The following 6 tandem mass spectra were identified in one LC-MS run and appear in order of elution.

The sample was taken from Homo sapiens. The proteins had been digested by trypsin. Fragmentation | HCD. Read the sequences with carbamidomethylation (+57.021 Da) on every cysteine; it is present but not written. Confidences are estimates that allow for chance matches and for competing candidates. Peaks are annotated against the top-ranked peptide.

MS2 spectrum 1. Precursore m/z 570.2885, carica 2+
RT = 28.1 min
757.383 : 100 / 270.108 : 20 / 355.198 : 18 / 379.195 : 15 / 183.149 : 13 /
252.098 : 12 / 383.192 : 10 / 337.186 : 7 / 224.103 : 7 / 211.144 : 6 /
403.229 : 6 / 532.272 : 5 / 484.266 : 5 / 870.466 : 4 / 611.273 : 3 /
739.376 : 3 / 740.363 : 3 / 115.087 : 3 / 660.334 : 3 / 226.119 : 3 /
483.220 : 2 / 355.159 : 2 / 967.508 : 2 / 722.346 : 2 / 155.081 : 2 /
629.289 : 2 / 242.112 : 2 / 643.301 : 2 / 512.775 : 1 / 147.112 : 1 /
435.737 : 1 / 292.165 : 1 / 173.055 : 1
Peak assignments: 757.383 (y7); 270.108 (b3); 355.198 (a4); 379.195 (y7^2); 183.149 (internal PL-28); 252.098 (b3-18); 383.192 (b4); 211.144 (internal PL); 403.229 (y4); 532.272 (y5); 484.266 (y9^2); 870.466 (y8); 611.273 (internal PQEGAQ); 739.376 (y7-18); 740.363 (y7-17); 660.334 (y6); 226.119 (internal PQ); 483.220 (internal PQEGA); 355.159 (internal PQE); 155.081 (internal GP); 242.112 (a3); 643.301 (y6-17); 512.775 (y10^2); 147.112 (y1); 435.737 (y8^2); 173.055 (b2)
Peptide candidates: {"N[Deamidated]GPLPQEGAQK": "99%"}
Intensity explained: 91%; Observed mass: 1138.562 Da

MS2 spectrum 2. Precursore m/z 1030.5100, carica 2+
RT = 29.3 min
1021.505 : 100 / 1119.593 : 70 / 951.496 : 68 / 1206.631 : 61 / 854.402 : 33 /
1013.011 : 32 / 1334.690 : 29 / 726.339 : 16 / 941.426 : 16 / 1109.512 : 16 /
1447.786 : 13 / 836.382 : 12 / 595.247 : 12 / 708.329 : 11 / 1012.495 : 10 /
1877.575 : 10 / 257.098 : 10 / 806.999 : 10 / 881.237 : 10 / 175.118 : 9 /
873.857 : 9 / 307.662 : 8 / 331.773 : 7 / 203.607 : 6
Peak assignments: 1021.505 (precursor-18^2); 1119.593 (y11); 951.496 (y9); 1206.631 (y12); 854.402 (b8); 1334.690 (y13); 726.339 (b7); 941.426 (b9); 1109.512 (b11); 1447.786 (y14); 836.382 (b8-18); 595.247 (b6-18); 708.329 (b7-18); 175.118 (y1)
Peptide candidates: {"ETGSHTLQSPAPPSSHSLAR": "90%"}
Intensity explained: 81%; Observed mass: 2059.005 Da

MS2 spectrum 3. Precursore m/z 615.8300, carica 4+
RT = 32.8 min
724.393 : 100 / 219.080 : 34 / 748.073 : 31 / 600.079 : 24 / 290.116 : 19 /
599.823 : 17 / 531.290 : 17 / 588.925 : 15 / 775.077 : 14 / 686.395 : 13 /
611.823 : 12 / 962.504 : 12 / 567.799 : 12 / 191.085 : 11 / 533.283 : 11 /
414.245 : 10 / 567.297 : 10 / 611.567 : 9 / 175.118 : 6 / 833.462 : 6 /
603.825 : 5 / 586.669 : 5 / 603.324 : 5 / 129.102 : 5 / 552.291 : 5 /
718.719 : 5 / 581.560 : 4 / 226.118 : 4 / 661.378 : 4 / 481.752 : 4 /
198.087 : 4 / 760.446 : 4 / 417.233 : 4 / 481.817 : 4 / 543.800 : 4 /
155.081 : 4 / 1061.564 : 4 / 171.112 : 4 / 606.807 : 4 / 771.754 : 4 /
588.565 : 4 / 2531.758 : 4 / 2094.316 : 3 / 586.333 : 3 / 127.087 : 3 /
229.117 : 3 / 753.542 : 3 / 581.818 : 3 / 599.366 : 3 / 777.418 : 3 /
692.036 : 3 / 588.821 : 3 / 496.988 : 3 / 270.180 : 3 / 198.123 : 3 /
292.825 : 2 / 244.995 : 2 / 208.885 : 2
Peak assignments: 724.393 (y19^3); 219.080 (b2); 748.073 (y20^3); 600.079 (precursor-64^4+i); 290.116 (b3); 599.823 (precursor-64^4); 611.823 (precursor-17^4+i); 191.085 (a2); 533.283 (y4); 611.567 (precursor-17^4); 175.118 (y1); 603.825 (y10^2+i); 586.669 (y15^3+i); 603.324 (y10^2); 226.118 (b3-64); 661.378 (y5); 760.446 (y6); 155.081 (b2-64); 771.754 (y21^3); 586.333 (y15^3)
Peptide candidates: {"M[Oxidation]AAPTSEGRPLKPGQYVKPNFR": "90%"}
Intensity explained: 60%; Observed mass: 2459.291 Da

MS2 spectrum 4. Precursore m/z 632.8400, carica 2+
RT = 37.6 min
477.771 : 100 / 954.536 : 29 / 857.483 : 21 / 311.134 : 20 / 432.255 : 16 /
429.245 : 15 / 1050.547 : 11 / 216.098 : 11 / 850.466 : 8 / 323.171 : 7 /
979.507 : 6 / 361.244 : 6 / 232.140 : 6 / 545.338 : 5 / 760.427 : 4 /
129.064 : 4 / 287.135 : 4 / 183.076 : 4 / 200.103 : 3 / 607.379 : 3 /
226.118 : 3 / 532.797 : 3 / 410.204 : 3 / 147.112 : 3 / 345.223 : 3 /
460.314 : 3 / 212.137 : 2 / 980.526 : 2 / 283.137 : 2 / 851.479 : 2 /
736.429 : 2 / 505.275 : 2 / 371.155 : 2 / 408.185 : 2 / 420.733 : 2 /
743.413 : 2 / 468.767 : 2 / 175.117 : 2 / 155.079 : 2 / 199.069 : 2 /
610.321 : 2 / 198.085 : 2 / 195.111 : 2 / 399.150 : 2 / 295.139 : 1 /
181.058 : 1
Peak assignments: 477.771 (y9^2); 954.536 (y9); 857.483 (y8); 311.134 (b3); 432.255 (y4); 429.245 (y8^2); 216.098 (internal QS); 323.171 (internal QPP); 232.140 (y2); 545.338 (y5); 760.427 (y7); 183.076 (b2); 200.103 (internal AQ); 226.118 (internal QP); 532.797 (y10-18^2); 410.204 (internal PPQS); 345.223 (y3); 283.137 (a3); 408.185 (b4); 420.733 (y8-17^2); 468.767 (y9-18^2); 175.117 (y1); 155.079 (a2); 610.321 (internal PPQSLS); 198.085 (internal QS-18); 195.111 (internal PP)
Peptide candidates: {"[Gln->pyro-Glu]-QAQPPQSLSLGR": "90%"}
Intensity explained: 80%; Observed mass: 1263.665 Da

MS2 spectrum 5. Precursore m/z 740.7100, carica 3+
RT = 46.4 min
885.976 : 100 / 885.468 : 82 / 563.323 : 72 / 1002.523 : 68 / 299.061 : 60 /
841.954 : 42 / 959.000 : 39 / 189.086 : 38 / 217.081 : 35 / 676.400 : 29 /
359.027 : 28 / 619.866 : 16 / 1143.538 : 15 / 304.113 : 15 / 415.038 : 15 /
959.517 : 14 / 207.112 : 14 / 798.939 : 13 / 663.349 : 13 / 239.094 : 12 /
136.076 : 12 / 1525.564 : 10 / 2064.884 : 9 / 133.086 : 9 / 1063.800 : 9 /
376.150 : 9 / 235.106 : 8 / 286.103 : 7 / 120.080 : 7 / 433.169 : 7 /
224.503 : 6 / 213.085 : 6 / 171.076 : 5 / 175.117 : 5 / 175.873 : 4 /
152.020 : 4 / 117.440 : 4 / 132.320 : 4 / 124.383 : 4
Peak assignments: 885.976 (y16^2+i); 885.468 (y16^2); 563.323 (y10^2); 1002.523 (y18^2); 841.954 (y15^2); 959.000 (y17^2); 189.086 (a2); 217.081 (b2); 676.400 (y12^2); 619.866 (y11^2); 304.113 (b3); 207.112 (internal SF-28); 235.106 (internal SF); 286.103 (b3-18); 120.080 (F immonium); 433.169 (b4-18); 175.117 (y1)
Peptide candidates: {"SESFSSEDLIPSRDLATLPR": "90%"}
Intensity explained: 69%; Observed mass: 2219.108 Da

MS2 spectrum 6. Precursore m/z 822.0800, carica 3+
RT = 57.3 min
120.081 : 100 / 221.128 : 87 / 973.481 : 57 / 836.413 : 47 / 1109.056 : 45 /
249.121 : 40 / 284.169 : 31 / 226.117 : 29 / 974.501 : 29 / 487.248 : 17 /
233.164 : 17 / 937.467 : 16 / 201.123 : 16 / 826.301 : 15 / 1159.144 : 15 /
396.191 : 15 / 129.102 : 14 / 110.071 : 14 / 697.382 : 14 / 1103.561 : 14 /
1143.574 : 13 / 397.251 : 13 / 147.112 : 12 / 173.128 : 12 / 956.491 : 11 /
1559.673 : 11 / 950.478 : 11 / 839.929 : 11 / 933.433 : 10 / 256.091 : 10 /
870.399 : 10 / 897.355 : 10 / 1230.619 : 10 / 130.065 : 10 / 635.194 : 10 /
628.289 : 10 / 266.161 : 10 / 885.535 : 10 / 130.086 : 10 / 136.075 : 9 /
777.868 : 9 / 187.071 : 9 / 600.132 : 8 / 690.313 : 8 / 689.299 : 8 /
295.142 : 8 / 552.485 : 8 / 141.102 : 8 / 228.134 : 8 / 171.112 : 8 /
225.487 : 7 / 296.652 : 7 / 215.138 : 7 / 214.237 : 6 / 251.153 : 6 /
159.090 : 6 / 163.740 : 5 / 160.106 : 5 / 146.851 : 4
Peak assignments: 120.081 (F immonium); 221.128 (a2); 973.481 (y7); 249.121 (b2); 284.169 (y2); 487.248 (y7^2); 396.191 (b3); 129.102 (y1-18); 110.071 (H immonium); 1103.561 (b9); 397.251 (y3); 147.112 (y1); 1230.619 (y10); 266.161 (y2-18); 130.086 (y1-17); 295.142 (internal FF); 171.112 (internal GI); 159.090 (W immonium)
Peptide candidates: {"TFFIIHGWTMSGIFENWLHK": "99%"}
Intensity explained: 47%; Observed mass: 2463.218 Da